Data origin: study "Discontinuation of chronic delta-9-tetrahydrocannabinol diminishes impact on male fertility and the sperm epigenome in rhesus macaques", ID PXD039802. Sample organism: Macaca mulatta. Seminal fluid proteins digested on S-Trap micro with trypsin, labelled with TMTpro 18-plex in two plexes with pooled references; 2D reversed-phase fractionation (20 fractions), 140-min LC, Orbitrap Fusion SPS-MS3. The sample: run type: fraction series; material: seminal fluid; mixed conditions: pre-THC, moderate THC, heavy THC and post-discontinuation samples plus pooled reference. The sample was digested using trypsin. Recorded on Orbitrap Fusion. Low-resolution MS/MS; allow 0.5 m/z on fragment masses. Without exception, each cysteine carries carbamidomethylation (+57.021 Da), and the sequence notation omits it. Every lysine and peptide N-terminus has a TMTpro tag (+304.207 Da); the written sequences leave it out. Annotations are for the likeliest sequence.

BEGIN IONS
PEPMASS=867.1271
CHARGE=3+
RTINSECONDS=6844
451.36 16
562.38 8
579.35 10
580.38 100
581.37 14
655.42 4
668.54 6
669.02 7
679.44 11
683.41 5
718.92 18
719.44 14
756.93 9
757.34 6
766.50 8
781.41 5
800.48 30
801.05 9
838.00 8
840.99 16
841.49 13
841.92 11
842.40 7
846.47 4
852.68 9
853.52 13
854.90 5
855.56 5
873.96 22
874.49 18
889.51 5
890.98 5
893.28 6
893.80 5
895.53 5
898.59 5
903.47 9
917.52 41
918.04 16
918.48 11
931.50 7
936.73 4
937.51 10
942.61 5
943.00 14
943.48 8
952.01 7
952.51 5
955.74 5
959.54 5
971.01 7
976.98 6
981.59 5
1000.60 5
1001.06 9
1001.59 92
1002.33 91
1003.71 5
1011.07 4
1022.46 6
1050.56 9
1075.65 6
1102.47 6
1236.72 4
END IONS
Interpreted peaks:
y1	451.36
y2	580.38
y3	679.44
y4	766.50
y5	853.52
y6	1000.60
b5	937.51
b6	1050.56
b7	1236.72
b8²⁺	683.41
b9²⁺	718.92
b10²⁺	800.48
b11²⁺	873.96
b12²⁺	917.52
y2-H2O	562.38
b13-H2O²⁺	952.01
b14-H2O²⁺	1001.59
y2 13C	581.37
Interpretation: QQTQFLWEAYFSSVEK
Reliability: 99%
PTMs: only the fixed ones
Elemental formula: C109[13C]14H181N23[15N]4O34
Error: -0.8 ppm
Bond coverage: 11 of 15
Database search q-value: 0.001
Source protein: Exostosin-1 (EXT1, F7F8Y3)
Protein's organism: Macaca mulatta